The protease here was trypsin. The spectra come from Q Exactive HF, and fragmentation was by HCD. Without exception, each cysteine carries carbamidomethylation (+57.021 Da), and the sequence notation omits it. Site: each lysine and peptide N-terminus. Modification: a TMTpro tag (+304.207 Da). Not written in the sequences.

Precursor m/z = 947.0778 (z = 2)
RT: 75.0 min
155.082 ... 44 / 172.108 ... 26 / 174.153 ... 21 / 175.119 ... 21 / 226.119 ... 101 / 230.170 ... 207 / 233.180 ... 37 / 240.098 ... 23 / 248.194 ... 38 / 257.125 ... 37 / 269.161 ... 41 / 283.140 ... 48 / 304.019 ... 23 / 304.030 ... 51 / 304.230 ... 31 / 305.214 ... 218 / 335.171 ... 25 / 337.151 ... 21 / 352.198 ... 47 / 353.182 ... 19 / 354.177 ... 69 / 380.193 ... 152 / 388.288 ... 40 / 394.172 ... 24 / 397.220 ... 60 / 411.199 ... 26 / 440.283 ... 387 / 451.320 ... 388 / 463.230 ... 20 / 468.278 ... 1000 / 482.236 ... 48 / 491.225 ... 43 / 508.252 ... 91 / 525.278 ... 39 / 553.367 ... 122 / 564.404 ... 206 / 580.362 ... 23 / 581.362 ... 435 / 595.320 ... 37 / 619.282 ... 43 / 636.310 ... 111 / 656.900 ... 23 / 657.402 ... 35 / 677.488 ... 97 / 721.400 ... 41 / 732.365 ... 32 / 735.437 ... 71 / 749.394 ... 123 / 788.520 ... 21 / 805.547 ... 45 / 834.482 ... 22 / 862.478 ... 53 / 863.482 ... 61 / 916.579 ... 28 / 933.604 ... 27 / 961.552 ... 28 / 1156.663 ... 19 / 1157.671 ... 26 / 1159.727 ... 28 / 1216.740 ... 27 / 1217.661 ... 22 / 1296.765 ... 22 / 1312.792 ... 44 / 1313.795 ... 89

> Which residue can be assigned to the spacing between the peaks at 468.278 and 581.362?
With a residue mass of 113.084, leucine or isoleucine (L/I) matches the gap of 113.084.

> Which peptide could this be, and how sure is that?
YLPGPQQQIIK
Conf.: 0.99

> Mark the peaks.
internal PG (155.082), internal PQ (226.119), internal QQ (257.125), internal GPQ (283.140), tag ion (305.214), internal PQQ (354.177), internal PGPQ (380.193), internal GPQQ (411.199), a1 (440.283), y1 (451.320), b1 (468.278), internal PQQQ (482.236), internal PGPQQ (508.252), a2 (553.367), y2 (564.404), b2 (581.362), internal PQQQI (595.320), internal PGPQQQ (636.310), y9²⁺ (656.900), y9²⁺ 13C (657.402), y3 (677.488), b4 (735.437), y4-NH3 (788.520), y4 (805.547), y5-NH3 (916.579), y5 (933.604), y9 (1312.792)

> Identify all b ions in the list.
b1, b2 and b4.

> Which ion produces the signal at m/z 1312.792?
m/z 1312.792 is labelled y9, which refers to the last 9 residues (PGPQQQIIK), charge 1+.

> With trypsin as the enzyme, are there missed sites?
No.

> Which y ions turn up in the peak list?
y1, y2, y3, y4, y5 and y9.